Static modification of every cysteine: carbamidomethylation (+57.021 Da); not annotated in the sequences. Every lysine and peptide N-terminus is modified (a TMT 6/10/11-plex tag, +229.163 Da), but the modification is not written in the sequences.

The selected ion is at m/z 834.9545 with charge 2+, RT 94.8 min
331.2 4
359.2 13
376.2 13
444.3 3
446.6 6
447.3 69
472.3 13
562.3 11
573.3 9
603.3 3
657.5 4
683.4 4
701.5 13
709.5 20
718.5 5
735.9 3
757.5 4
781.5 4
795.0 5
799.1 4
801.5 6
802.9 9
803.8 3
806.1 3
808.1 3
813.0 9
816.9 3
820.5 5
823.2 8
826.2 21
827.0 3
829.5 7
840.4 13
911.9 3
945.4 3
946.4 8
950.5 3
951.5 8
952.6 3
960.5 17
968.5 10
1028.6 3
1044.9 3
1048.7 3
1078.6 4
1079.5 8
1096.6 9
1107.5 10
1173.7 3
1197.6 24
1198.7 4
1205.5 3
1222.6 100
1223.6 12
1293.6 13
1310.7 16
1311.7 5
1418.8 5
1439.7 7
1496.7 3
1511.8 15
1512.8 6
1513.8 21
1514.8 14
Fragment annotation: 331.2 a1, 359.2 b1, 376.2 y1, 444.3 a2, 447.3 y2, 472.3 b2, 562.3 y3, 573.3 b3, 683.4 b4-H2O, 701.5 b4, 709.5 y4, 801.5 a5, 826.2 parent-H2O^2+, 829.5 b5, 840.4 y5, 950.5 y6-H2O, 951.5 y6-NH3, 952.6 y6-NH3 isotope, 960.5 b6, 968.5 y6, 1078.6 y7-H2O, 1096.6 y7, 1107.5 b7, 1197.6 y8, 1198.7 y8 isotope, 1205.5 b8-NH3, 1222.6 b8, 1223.6 b8 isotope, 1293.6 b9, 1310.7 y9, 1311.7 y9 isotope
Candidate peptides:
  ELTQQMFDAK (near certain)
Mods: only the fixed ones; Formula: C68[13C]8H123N15[15N]2O22S; Bonds covered: 9 of 9; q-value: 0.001; Stretches of unproven order: none

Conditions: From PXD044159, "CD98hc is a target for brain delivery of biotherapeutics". The sample was sourced from Homo sapiens. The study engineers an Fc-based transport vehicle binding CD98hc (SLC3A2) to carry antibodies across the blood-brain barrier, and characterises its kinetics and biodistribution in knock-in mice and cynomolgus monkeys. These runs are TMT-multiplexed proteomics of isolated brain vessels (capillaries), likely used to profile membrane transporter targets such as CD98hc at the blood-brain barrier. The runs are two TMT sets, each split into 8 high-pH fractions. Proteins were subjected to digestion with trypsin. Tandem mass spectra were obtained on Orbitrap Fusion by means of CID fragmentation. Fragment masses are of low resolution, good to about 0.5 m/z.